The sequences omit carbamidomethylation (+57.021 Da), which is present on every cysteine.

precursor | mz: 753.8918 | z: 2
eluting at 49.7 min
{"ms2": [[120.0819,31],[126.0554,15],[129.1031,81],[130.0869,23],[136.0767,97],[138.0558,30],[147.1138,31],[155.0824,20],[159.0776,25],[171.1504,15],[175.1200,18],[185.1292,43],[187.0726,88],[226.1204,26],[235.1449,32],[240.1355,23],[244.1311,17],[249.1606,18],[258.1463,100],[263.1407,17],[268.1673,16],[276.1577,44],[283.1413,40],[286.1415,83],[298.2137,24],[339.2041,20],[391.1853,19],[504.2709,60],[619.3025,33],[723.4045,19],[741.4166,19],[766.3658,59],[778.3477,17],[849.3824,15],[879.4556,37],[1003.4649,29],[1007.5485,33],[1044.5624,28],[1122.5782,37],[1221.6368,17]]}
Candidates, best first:
* GEVVDKLFDLDEK (confident)
Theoretical neutral mass: 1505.7613 Da
Precursor error: +5.1 ppm
Intensity explained: 61%
From protein: Protein SAAL1 (SAAL1, Q96ER3)
Protein positions: 204-216
Protein's organism: Homo sapiens
Neutral mass: 1505.769 Da
Stretches of unproven order: G1-E2
Assignments:
a3	258.1463
b2	187.0726
b3	286.1415
y1-H2O	129.1031
y4	504.2709
y6	766.3658
y2	276.1577
y7	879.4556
y9	1122.5782
y8	1007.5485
y5	619.3025
imm F	120.0819
y1	147.1138
a2	159.0776
y1-NH3	130.0869
y3	391.1853
b7	741.4166
b7-H2O	723.4045
y10	1221.6368
int DK	244.1311

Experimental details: The sample was obtained from Homo sapiens. Tandem mass spectra were obtained by HCD.